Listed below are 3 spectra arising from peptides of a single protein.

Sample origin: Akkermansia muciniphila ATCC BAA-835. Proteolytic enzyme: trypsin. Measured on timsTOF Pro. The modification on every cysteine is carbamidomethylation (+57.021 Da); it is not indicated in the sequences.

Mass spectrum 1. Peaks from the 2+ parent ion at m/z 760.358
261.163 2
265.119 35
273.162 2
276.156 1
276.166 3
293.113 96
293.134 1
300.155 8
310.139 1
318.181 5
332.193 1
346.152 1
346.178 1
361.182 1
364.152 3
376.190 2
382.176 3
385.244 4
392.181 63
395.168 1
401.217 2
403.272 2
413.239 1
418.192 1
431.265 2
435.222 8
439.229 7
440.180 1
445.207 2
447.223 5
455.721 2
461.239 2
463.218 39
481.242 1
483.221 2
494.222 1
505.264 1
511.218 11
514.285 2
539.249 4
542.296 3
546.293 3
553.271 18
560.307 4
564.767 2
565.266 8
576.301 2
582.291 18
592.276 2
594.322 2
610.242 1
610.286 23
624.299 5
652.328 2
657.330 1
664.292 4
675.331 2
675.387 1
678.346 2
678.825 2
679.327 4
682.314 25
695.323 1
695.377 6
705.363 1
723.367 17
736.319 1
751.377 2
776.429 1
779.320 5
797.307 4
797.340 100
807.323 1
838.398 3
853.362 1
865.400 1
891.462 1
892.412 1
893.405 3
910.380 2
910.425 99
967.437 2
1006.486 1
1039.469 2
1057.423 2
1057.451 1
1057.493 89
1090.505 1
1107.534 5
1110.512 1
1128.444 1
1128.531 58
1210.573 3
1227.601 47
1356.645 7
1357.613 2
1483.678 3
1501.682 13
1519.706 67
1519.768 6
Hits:
1. YEVAFLDENYTR, 0.99
Explained peaks:
| m/z | ion |
|---|---|
| 797.340 | y6 |
| 910.425 | y7 |
| 293.113 | b2 |
| 1057.493 | y8 |
| 1519.706 | p |
| 392.181 | b3 |
| 1128.531 | y9 |
| 1227.601 | y10 |
| 463.218 | b4 |
| 265.119 | a2 |
| 682.314 | y5 |
| 610.286 | b5 |
| 553.271 | y4 |
| 582.291 | a5 |
| 723.367 | b6 |
| 435.222 | a4 |
| 439.229 | y3 |
| 1356.645 | y11 |
| 695.377 | a6 |
| 447.223 | EVAF internal |
| 318.181 | VAF internal |
| 679.327 | y11²⁺ iso1 |
| 838.398 | b7 |
| 893.405 | y7-NH3 |
| 1210.573 | y10-NH3 |
| 276.166 | y2 |
| 431.265 | VAFL internal |
| 678.825 | y11²⁺ |
| 445.207 | b4-H2O |
| 967.437 | b8 |
| 564.767 | y9²⁺ |
| 592.276 | b5-H2O |
| 455.721 | y7²⁺ |
| 332.193 | AFL internal |
| 1110.512 | y9-H2O |
| 705.363 | b6-H2O |
| 892.412 | y7-H2O |
Probably co-isolated: IADITDDTLNGMIK (2+), giving b3 300.155, b4 413.239, b5 514.285, y6 675.387, y7 776.429, y8 891.462, y9 1006.486, y10 1107.534

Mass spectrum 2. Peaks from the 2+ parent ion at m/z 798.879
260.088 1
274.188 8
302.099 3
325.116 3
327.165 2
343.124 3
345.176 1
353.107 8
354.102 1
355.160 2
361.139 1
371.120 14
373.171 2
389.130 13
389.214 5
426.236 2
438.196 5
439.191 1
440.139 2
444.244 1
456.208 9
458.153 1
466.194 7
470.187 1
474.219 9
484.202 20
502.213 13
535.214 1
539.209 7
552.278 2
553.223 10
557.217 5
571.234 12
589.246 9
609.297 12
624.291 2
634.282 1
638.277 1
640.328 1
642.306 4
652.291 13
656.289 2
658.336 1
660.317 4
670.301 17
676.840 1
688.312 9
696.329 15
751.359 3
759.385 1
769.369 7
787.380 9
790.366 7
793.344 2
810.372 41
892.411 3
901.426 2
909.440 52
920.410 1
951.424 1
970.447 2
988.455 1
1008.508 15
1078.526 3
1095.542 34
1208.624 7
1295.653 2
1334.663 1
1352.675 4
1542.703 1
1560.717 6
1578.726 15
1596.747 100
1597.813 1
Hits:
1. EDGSISVVNSGYDVR, 0.99
Explained peaks:
| m/z | ion |
|---|---|
| 1596.747 | p |
| 909.440 | y8 |
| 810.372 | y7 |
| 1095.542 | y10 |
| 484.202 | b5-H2O |
| 670.301 | b7-H2O |
| 696.329 | y6 |
| 1008.508 | y9 |
| 371.120 | b4-H2O |
| 502.213 | b5 |
| 389.130 | b4 |
| 609.297 | y5 |
| 571.234 | b6-H2O |
| 589.246 | b6 |
| 787.380 | b8 |
| 688.312 | b7 |
| 474.219 | a5 |
| 274.188 | y2 |
| 790.366 | p-NH3²⁺ |
| 769.369 | b8-H2O |
| 1208.624 | y11 |
| 389.214 | y3 |
| 660.317 | a7 |
| 1352.675 | y13 |
| 302.099 | b3 |
| 892.411 | y8-NH3 |
| 793.344 | y7-NH3 |
| 1295.653 | y12 |
| 901.426 | b9 |
| 373.171 | DGSI internal |
| 552.278 | y4 |
| 970.447 | b10-H2O |
| 676.840 | y13²⁺ |
| 988.455 | b10 |
| 759.385 | a8 |
| 1334.663 | y13-H2O |
| 345.176 | GSIS internal |
| 260.088 | DGS internal |

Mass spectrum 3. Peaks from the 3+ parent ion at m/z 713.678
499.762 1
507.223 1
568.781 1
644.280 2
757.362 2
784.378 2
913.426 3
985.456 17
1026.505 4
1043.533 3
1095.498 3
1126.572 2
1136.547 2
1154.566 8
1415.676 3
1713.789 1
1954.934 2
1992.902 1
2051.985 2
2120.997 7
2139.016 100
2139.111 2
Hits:
1. SPQLKDDELQPMLHCAEK, 0.99
Explained peaks:
| m/z | ion |
|---|---|
| 2139.016 | p |
| 985.456 | y8 |
| 1154.566 | b10 |
| 1026.505 | b9 |
| 913.426 | b8 |
| 1095.498 | y9-H2O |
| 757.362 | y6 |
| 644.280 | y5 |
| 1954.934 | y16 |
| 2051.985 | y17 |
| 1136.547 | b10-H2O |
| 1126.572 | a10 |
| 784.378 | b7 |
| 568.781 | b10-H2O²⁺ |
| 1713.789 | y14 |
| 1992.902 | b17 |
| 507.223 | y4 |

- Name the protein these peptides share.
  Lipocalin family protein (Amuc_1177, B2URB7).

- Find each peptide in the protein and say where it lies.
  EDGSISVVNSGYDVR (59-73), YEVAFLDENYTR (105-116), SPQLKDDELQPMLHCAEK (133-150).

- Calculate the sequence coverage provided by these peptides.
  Coverage 27% (45/169 residues).